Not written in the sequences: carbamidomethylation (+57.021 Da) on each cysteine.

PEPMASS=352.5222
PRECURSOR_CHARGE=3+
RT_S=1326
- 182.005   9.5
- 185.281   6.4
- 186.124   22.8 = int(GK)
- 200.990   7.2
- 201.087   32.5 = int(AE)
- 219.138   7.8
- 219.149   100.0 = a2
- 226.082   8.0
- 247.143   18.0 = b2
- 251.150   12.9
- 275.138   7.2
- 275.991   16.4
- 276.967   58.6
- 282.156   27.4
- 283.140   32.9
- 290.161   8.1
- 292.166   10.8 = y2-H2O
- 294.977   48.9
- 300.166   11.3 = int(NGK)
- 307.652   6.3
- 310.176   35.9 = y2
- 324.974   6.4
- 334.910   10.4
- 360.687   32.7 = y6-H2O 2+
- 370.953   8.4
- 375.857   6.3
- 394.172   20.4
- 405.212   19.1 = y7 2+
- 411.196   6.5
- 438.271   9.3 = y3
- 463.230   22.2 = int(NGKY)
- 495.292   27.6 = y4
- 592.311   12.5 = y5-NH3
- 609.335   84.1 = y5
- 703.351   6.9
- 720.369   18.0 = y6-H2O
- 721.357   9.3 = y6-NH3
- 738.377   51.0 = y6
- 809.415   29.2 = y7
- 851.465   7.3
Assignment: FVAENGKYK
Certainty: 99%
Mods: none; Calculated mass: 1054.5447 Da; Precursor error: +0.0 ppm; Source protein: Protein disulfide-isomerase (CTHT_0067360, G0SGS2); Location: 459-467; Taxon: Chaetomium thermophilum; Observed mass: 1054.545 Da; Residues whose order the peaks leave open: F1-V2, Y8-K9

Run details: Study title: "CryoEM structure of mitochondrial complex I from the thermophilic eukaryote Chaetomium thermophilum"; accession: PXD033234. Derived from Thermochaetoides thermophila. Sample details: material: purified mitochondrial complex I. Protease used: trypsin. Setup: Orbitrap Fusion Lumos, HCD.